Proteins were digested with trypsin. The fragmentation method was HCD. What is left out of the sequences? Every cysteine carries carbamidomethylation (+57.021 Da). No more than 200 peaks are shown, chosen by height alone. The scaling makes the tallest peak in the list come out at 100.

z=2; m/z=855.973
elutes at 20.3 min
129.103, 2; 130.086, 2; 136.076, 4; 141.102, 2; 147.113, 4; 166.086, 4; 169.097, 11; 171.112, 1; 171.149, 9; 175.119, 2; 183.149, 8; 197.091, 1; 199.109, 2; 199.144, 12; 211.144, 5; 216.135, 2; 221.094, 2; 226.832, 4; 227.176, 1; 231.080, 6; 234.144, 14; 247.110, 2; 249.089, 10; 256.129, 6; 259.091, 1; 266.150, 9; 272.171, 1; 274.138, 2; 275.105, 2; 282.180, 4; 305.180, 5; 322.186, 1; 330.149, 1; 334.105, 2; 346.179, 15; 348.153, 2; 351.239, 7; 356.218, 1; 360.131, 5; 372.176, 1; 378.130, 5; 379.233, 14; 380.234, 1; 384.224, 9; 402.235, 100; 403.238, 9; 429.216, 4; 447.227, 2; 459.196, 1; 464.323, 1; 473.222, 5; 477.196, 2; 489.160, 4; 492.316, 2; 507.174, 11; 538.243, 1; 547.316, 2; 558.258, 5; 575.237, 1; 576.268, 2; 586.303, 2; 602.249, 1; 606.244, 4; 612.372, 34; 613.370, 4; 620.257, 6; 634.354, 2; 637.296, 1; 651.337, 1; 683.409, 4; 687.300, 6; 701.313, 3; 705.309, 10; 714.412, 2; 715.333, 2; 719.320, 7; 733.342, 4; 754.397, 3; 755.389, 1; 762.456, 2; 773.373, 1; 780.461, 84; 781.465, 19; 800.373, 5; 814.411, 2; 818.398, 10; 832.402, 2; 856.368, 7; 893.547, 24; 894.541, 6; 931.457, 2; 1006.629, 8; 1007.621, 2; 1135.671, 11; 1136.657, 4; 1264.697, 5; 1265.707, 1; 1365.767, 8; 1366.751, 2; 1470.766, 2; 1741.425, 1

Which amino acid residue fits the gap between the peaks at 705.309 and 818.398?
The interval measures 113.089 and matches leucine or isoleucine (L/I), residue mass 113.084.

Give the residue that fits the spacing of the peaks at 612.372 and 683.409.
Gap: 71.037 | Match: alanine (A) | Residue mass: 71.037

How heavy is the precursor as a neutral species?
That works out to 1709.931 Da: (m/z − 1.00728) × 2.

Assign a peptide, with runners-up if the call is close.
VVM[+15.9949]TEELLPAPIPASK, 99%

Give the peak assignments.
y1-H2O = 129.10, y1-NH3 = 130.09, int PA-CO = 141.10, y1 = 147.11, int PA = 169.10, a2 = 171.15, int LP-CO = 183.15, b2 = 199.14, int LP = 211.14, y2-H2O = 216.14, int M[+15.9949]T-CO = 221.09, int LL = 227.18, int M[+15.9949]T-H2O = 231.08, y2 = 234.14, int VM[+15.9949] = 247.11, int M[+15.9949]T = 249.09, int PAS = 256.13, int EE = 259.09, int PAP = 266.15, b3-CH4SO = 282.18, y3 = 305.18, b3 = 346.18, int ELL = 356.22, int EEL = 372.18, int M[+15.9949]TE = 378.13, int LPAP = 379.23, int LPAP 13C = 380.23, y4-H2O = 384.22, y4 = 402.24, y4 13C = 403.24, b4-H2O = 429.22, b4 = 447.23, int TEEL = 473.22, int M[+15.9949]TEE = 507.17, b5-H2O = 558.26, b5 = 576.27, y6 = 612.37, y6 13C = 613.37, y7 = 683.41, b6-H2O = 687.30, b6 = 705.31, b7-CH4SO = 754.40, y8-H2O = 762.46, y8 = 780.46, y8 13C = 781.47, b7 = 818.40, y9 = 893.55, y10 = 1006.63, y11 = 1135.67, y13 = 1365.77

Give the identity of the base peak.
m/z: 402.235 | Ion: y4 | Description: the last 4 residues (PASK), charge 1+